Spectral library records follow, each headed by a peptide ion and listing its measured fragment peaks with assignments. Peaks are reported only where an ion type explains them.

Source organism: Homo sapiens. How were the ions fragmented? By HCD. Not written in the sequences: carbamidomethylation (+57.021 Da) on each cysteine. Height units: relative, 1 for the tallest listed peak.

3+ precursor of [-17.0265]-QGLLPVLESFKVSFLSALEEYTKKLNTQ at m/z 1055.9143
> 1524.786;0.191 (y13)
> 1437.746;0.104 (y12)
> 1386.248;1.000 (y24++)
> 1377.740;0.259 (y24-NH3++)
> 1377.246;0.092 (y24-H2O++)
> 1366.720;0.176 (y11)
> 1294.732;0.094 (b12)
> 1288.185;0.476 (y22++)
> 1279.665;0.128 (y22-NH3++)
> 1253.639;0.275 (y10)
> 1232.147;0.533 (y21++ isotope)
> 1231.645;0.302 (y21++)
> 1223.144;0.159 (y21-NH3++)
> 1167.126;0.308 (y20++)
> 1158.616;0.109 (b21-H2O++)
> 1124.600;0.347 (y9)
> 1123.606;0.129 (y19++)
> 1107.575;0.092 (y9-NH3)
> 1050.570;0.335 (prec-NH3+++ isotope)
> 1050.236;0.152 (prec-NH3+++)
> 1050.075;0.131 (y18++)
> 995.555;0.250 (y8)
> 936.995;0.142 (y16++ isotope)
> 936.493;0.095 (y16++)
> 833.485;0.154 (b8)
> 832.492;0.218 (y7)
> 731.441;0.136 (y6)
> 704.431;0.116 (b7)
> 683.868;0.120 (y11++)
> 603.346;0.211 (y5)
> 591.351;0.425 (b6)
> 563.356;0.167 (a6)
> 562.802;0.102 (y9++)
> 492.282;0.189 (b5)
> 439.255;0.290 (PVLE internal)
> 395.229;0.546 (b4)
> 367.234;0.422 (a4)
> 310.213;0.244 (LPV internal)
> 282.145;0.120 (b3)
> 254.149;0.091 (a3)
> 248.124;0.296 (y2)
> 197.129;0.339 (PV internal)
> 169.134;0.842 (PV-CO internal)
> 147.077;0.158 (y1)
> 136.076;0.125 (imm Y)
> 130.050;0.105 (y1-NH3)
> 120.081;0.391 (imm F)
Confidence in the match: 99%

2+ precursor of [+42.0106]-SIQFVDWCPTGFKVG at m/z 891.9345
> 1540.733;0.097 (y13)
> 1523.726;0.096 (y13-NH3)
> 1412.674;0.487 (y12)
> 1265.606;0.631 (y11)
> 1166.539;1.000 (y10)
> 1149.522;0.058 (y10-NH3)
> 1148.533;0.060 (y10-H2O)
> 1051.515;0.867 (y9)
> 865.434;0.498 (y8)
> 848.413;0.076 (y8-NH3)
> 705.404;0.729 (y7)
> 688.377;0.121 (y7-NH3)
> 608.353;0.064 (y6)
> 518.262;0.417 (b4)
> 507.304;0.111 (y5)
> 500.251;0.056 (b4-H2O)
> 490.230;0.057 (QFVD internal)
> 433.222;0.057 (y8++)
> 375.202;0.081 (QFV internal)
> 371.192;0.922 (b3)
> 353.182;0.296 (b3-H2O)
> 343.197;0.044 (a3)
> 276.134;0.105 (QF internal)
> 248.140;0.110 (QF-CO internal)
> 243.134;0.748 (b2)
> 242.149;0.176 (IQ internal)
> 225.123;0.185 (b2-H2O)
> 215.139;0.376 (a2)
> 159.092;0.122 (imm W)
> 120.081;0.177 (imm F)
Confidence in the match: 90%